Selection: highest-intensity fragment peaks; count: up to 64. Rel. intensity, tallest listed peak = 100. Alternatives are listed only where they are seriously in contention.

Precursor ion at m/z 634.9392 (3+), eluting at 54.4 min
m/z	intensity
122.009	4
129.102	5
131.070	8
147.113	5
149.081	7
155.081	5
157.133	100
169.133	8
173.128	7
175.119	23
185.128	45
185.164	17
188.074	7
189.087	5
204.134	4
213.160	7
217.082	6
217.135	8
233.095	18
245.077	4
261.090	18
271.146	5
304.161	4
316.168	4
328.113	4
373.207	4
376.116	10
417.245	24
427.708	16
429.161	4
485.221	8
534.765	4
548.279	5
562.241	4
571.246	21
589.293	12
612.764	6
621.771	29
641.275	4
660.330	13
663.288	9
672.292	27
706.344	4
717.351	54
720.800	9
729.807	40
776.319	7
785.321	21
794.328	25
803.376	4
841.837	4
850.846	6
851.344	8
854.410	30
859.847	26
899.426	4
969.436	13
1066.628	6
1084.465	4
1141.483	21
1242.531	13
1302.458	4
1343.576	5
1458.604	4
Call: ALMEDTTGDDHGAGDLER
Match confidence: 0.99
Modifications: none
Mass error: -5.4 ppm
Explained intensity: 82%
From protein: Maltose excess protein 1-like, chloroplastic (AXG93_2145s1150, A0A176W0U9)
Residues: 138-155
Order not shown by the fragments: A1-L2, G14-D15
Labelled peaks:
y1 175.12
y2 304.16
y3 417.25
y5 589.29
y6 660.33
y7 717.35
y8 854.41
y8(2+) 427.71
y9 969.44
y9(2+) 485.22
y10 1084.47
y11 1141.48
y11(2+) 571.25
y12 1242.53
y12(2+) 621.77
y13 1343.58
y13(2+) 672.29
y14 1458.60
y14(2+) 729.81
y15(2+) 794.33
y16(2+) 859.85
b2 185.13
b3 316.17
y11-18(2+) 562.24
y12-18(2+) 612.76
y13-18(2+) 663.29
y14-18(2+) 720.80
y15-18(2+) 785.32
y16-18(2+) 850.85
a2 157.13
internal-DT-28 189.09
internal-DT 217.08
internal-ME-28 233.10
internal-ED 245.08
internal-ME 261.09
internal-MED 376.12
y16-18(2+) isotope 851.34

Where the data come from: Origin (species): Marchantia polymorpha. Protein digestion was performed with trypsin. Fragmentation was carried out by HCD, with Orbitrap Exploris 480 as the instrument.